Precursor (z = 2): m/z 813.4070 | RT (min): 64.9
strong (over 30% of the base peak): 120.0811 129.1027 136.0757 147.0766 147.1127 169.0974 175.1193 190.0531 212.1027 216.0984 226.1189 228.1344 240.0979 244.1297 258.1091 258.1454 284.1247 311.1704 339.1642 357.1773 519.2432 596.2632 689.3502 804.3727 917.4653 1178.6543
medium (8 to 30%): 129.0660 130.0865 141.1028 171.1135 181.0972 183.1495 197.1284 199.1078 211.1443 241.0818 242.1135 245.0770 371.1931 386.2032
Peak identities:
- 147.1127: y1+ +K
- 519.2432: y4+ +DEQ
- 689.3502: y6+ +GL
- 804.3727: y7+ +D
- 917.4653: y8+ +L
- 240.0979: b2+ +(pyro)-QQ
- 339.1642: b3+ +V
- 596.2632: b5+ +QE
- 129.1027: y1-H2O+
- 130.0865: y1-NH3+
- 258.1454: y2-NH3+
- 386.2032: y3-H2O+
- 212.1027: a2+
- 311.1704: a3+
- 357.1773: int. VQE
- 371.1931: int. QEL
Best match: (pyro)-QQVQELLDGLDEQK
Reliability: very high
Modified residues: cyclisation to pyroglutamate on the N-terminus; Calculated monoisotopic mass: 1624.7944 Da; Error: +3.1 ppm; Bond coverage: 8 of 13; Protein match: Epidermal growth factor receptor pathway substrate 15 (EPS15, A0ABI7Z131); Protein's organism: Felis catus; Precursor neutral mass: 1624.799 Da

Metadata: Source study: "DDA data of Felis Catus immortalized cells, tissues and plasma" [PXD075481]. Source organism: Felis catus. Resource study building a PeptideAtlas of the domestic cat proteome from immortalized feline cell lines, several tissues and serum using DDA proteomics. Tissues come from a single healthy cat, acquired as technical replicate runs; the aim is identification coverage, not comparison between groups. Recorded for this sample: material: brain tissue; health: healthy. Digested with trypsin. Acquisition: HCD on Q Exactive HF.